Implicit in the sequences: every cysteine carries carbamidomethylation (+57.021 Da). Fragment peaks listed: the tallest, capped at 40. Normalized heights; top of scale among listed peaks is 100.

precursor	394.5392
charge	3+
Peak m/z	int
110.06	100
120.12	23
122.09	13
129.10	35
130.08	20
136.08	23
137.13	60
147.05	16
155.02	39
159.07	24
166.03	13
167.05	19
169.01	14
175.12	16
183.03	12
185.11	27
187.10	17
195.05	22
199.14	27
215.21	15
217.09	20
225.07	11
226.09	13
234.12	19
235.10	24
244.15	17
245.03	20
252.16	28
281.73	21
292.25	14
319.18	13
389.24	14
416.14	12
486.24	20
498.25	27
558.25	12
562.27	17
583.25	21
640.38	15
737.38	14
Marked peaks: 155.02 y1 | 252.16 y2 | 389.24 y3 | 486.24 y4 | 583.25 y5 | 292.25 y5(2+) | 640.38 y6 | 737.38 y7 | 215.21 b2 | 137.13 y1-H2O | 234.12 y2-H2O | 187.10 a2 | 110.06 imm(H)
Match: VDETPGPPHPK(+8) [0.99]
Elemental formula: C46[13C]6H80N12[15N]2O17
Calculated monoisotopic mass: 1180.5968 Da
Matched intensity: 42%

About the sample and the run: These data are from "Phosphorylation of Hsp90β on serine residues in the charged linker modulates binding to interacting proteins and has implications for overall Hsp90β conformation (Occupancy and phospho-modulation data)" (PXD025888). Organism(s): Homo sapiens. Instrument used: Orbitrap Fusion. MS2 resolution: low (0.5 m/z tolerance).